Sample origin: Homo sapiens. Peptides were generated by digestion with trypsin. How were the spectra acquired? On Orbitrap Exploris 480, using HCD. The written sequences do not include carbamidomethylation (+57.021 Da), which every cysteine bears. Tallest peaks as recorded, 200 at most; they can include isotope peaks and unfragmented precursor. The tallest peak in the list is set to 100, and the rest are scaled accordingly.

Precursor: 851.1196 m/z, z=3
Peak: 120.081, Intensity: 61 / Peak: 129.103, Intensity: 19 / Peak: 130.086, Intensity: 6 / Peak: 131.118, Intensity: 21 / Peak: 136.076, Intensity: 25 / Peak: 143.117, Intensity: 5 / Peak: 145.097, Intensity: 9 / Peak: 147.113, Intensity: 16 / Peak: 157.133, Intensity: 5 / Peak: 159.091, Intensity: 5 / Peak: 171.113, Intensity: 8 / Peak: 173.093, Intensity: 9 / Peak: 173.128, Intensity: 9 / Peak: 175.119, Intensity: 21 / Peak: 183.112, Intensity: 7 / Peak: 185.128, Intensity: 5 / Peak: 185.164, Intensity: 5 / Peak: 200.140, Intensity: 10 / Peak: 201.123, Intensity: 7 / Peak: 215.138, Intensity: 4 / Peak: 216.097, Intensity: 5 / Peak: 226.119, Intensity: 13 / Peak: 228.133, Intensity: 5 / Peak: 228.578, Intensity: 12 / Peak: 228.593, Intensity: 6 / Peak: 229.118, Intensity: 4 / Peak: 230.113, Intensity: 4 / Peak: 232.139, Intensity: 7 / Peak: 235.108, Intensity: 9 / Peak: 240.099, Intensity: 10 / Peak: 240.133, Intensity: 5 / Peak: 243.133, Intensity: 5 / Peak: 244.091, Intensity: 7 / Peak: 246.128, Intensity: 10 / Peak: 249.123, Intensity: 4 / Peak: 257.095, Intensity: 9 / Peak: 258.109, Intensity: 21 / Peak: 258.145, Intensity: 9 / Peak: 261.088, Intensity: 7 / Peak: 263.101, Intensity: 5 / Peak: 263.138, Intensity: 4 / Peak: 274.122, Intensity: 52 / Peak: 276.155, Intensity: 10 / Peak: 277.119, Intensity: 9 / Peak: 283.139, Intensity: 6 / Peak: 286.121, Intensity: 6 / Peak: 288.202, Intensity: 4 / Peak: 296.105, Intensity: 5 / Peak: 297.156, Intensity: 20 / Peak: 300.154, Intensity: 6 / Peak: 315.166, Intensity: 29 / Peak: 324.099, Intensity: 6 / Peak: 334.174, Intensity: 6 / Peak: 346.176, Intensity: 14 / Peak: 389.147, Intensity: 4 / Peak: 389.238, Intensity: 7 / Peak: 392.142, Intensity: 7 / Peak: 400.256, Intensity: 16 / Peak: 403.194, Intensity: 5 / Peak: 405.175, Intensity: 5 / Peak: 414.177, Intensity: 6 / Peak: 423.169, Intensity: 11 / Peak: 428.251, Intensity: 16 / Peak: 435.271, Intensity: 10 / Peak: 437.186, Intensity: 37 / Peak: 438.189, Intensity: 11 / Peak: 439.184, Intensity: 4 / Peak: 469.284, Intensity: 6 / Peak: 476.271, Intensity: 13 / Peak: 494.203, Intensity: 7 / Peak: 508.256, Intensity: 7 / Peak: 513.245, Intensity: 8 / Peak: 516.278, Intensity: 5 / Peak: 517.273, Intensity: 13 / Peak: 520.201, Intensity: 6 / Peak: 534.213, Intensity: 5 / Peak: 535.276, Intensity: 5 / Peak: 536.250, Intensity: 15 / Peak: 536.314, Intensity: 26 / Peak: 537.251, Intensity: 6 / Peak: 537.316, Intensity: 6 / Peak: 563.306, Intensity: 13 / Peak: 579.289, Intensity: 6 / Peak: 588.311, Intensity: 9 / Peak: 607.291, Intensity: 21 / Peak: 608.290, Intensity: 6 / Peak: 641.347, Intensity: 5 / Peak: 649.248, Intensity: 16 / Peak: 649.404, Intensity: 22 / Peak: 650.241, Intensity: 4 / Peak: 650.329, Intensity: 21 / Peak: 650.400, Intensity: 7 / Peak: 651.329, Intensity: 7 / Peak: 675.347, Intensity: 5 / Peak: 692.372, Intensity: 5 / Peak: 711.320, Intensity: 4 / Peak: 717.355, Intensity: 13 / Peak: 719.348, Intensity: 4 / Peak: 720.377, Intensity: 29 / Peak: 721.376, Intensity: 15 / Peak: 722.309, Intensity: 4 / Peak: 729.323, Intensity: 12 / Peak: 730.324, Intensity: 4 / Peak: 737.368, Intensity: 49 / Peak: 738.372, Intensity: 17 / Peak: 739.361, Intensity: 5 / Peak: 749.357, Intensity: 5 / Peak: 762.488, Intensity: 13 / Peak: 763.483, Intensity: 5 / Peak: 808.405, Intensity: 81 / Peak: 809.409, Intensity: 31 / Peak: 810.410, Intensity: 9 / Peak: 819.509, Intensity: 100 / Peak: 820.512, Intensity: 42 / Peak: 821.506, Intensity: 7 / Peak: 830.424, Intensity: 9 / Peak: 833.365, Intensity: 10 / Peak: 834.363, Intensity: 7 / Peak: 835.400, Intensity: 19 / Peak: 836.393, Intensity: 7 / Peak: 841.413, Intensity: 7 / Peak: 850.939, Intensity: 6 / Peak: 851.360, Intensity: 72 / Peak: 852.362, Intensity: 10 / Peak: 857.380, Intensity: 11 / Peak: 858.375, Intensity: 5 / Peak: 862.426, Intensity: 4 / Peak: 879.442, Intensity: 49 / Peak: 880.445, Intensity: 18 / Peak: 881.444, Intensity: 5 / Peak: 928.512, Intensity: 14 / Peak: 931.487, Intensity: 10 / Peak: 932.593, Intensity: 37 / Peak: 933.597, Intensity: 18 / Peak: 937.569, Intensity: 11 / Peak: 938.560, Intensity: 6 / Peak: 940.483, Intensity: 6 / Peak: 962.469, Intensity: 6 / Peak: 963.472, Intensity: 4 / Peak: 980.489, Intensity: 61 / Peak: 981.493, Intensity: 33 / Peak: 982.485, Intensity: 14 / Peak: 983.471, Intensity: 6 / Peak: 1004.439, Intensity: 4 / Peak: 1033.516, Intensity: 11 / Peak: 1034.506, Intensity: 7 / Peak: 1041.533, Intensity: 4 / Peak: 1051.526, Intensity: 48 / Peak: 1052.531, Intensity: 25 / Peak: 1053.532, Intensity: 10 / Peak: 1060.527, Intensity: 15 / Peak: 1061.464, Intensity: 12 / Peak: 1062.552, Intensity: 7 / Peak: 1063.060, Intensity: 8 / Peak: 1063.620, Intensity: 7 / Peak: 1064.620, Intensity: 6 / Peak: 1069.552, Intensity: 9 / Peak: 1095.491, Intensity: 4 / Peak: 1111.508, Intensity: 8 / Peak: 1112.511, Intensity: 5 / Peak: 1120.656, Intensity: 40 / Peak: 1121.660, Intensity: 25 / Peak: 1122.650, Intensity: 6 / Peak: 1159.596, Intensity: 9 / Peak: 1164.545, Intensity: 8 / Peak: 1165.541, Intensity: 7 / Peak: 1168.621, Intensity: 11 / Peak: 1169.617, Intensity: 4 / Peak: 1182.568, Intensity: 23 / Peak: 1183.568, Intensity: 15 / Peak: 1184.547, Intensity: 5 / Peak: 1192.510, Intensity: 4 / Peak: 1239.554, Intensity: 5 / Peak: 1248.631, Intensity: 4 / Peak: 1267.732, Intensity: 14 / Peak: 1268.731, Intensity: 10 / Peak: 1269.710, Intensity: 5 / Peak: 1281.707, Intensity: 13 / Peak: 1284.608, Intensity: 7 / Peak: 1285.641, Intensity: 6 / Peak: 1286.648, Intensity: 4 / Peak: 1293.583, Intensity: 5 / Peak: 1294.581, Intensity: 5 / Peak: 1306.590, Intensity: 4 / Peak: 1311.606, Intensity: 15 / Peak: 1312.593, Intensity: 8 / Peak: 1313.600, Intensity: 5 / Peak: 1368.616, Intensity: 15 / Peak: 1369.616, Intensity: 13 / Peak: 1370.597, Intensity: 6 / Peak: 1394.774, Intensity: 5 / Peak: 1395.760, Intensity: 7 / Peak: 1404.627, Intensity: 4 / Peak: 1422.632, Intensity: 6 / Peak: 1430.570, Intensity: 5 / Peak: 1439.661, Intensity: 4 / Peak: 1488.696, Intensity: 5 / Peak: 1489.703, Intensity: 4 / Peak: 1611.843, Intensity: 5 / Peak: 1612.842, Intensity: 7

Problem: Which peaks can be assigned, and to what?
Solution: 120.081 imm. F; 173.128 a2; 175.119 y1; 183.112 b2-H2O; 201.123 b2; 283.139 internal-PQG; 288.202 y2; 297.156 b3-H2O; 315.166 b3; 400.256 a4; 414.177 internal-PQGM; 428.251 b4; 435.271 y3; 513.245 internal-PQGMV; 536.314 y4; 537.316 y4 13C; 649.404 y5; 692.372 b7-H2O; 762.488 y6; 819.509 y7; 820.512 y7 13C; 932.593 y8; 933.597 y8 13C; 940.483 b9; 1041.533 b10; 1062.552 y19 2+; 1063.060 y19 2+ 13C; 1120.656 y10; 1121.660 y10 13C; 1267.732 y11; 1268.731 y11 13C; 1611.843 y14; 1612.842 y14 13C

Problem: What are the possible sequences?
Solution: VTNIPQGMVTDQFGMIGLLTFIR [very high, 99%]
Another precursor seems to contribute: LCYVALDFEQEMATAASSSSLEK (3+), giving 147.113 y1; 274.122 b2; 276.155 y2; 389.238 y3; 437.186 b3; 476.271 y4; 536.250 b4; 563.306 y5; 607.291 b5; 720.377 b6; 737.368 y7; 808.405 y8; 835.400 b7; 879.442 y9; 980.489 y10; 1051.526 y11; 1111.508 b9; 1182.568 y12; 1311.606 y13; 1368.616 b11; 1439.661 y14